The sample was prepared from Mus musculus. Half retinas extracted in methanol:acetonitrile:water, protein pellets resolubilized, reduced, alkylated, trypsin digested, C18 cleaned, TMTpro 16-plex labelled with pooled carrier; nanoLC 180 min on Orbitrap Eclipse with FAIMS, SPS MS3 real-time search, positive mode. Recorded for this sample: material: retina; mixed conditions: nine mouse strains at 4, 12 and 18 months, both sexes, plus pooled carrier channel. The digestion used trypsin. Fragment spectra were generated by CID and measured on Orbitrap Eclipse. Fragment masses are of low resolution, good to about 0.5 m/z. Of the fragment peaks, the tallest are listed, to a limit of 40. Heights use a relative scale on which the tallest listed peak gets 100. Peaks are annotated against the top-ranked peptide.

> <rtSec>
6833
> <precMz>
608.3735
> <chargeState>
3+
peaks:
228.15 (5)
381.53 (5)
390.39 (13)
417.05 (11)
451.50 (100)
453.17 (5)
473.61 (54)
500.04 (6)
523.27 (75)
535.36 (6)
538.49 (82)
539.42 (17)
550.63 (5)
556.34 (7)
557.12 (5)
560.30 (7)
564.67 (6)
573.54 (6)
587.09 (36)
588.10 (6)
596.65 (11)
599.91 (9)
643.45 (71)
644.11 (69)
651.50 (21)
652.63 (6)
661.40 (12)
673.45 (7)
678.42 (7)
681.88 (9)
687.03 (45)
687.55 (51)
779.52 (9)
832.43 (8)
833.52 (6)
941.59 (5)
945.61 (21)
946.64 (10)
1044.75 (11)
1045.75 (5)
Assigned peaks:
ion	m/z
a1+ or y4++	390.39
b4++	417.05
y1+	451.50
b5++	473.61
b6++	523.27
y2+	538.49
y2+ 13C	539.42
b7++	587.09
b8++	643.45
y3+	651.50
y3+ 13C	652.63
b9++	687.03
y4+	779.52
b4+	832.43
b5+	945.61
b5+ 13C	946.64
b6+	1044.75
b6+ 13C	1045.75
Proposed peptide: (tmtpro)-INNWIVQLSK(tmtpro)
Probability: 99%
PTMs: a TMTpro tag on the N-terminus and a TMTpro tag on K10
Theoretical neutral mass: 1822.0962 Da
Share of listed intensity explained: 70%
Bonds covered: 6 of 9
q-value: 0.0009